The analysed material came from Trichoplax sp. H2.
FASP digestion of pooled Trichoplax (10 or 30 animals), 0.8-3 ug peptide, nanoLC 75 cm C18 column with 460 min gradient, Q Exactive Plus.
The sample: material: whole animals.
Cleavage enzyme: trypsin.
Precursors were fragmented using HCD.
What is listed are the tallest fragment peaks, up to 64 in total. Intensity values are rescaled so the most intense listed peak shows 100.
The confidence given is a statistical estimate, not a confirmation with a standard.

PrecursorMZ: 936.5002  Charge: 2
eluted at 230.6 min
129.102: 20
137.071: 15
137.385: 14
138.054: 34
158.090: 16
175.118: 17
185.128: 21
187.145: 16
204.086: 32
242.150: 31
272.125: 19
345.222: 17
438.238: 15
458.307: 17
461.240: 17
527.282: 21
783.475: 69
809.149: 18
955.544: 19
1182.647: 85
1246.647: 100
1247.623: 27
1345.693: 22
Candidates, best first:
1) AIGVDAVGM(+15.99)STAPEVIVAR	99%
Molecular formula: C80H138N22O27S | Calculated mass: 1870.9822 Da | Precursor error: +1.9 ppm | Bond coverage: 9 of 18 | Measured neutral mass: 1870.986 Da
Peak labels:
158.090 → y1-NH3
175.118 → y1
185.128 → b2
242.150 → b3
272.125 → GVD internal
345.222 → y3
438.238 → b5-H2O
458.307 → y4
527.282 → b6
783.475 → y7
955.544 → y9
1182.647 → y12-CH4SO
1246.647 → y12
1345.693 → y13